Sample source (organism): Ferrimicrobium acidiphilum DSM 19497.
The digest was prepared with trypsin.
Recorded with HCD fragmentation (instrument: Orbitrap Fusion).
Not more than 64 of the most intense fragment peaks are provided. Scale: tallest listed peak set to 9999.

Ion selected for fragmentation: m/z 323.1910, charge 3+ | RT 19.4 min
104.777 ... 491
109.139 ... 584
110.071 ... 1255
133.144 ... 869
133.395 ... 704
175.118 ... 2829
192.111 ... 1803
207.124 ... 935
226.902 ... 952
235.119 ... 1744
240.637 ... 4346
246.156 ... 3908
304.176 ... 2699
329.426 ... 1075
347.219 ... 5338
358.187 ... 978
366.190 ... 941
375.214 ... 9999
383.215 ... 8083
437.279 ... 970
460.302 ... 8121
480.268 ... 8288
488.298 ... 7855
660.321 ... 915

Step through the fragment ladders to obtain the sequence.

A neutral mass of 966.551 Da follows from the precursor at m/z 323.1910 with charge 3+.

y ions read from the C-terminal end; the starting point is water plus a proton (19.018):
y1 175.118: +156.100 = R
y2 246.156: +71.038 = A
y3 383.215: +137.059 = H
y4 480.268: +97.053 = P
Delta mass, final y ion to intact peptide (MH+): 487.29 = a gap, left open

b series read N-terminus first; origin at a proton (1.007):
b2 304.176: +303.169 = a gap (could be F + R, in either order)
b3 375.214: +71.038 = A
b4 488.298: +113.084 = L/I

So far the sequence reads <gap 303.169>ALPHAR, with masses in place of the unread parts. I and L are not distinguished.

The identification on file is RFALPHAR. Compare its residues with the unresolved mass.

RF weighs 303.170, for the gap of 303.169.
The peptide's calculated mass is 966.551 Da.

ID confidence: secure, 99%
Assignments:
110.071 imm. H
175.118 y1
192.111 y3(2+)
207.124 internal PH-CO
235.119 internal PH
240.637 y4(2+)
246.156 y2
304.176 b2
347.219 a3
358.187 b3-NH3
366.190 y3-NH3
375.214 b3
383.215 y3
460.302 a4
480.268 y4
488.298 b4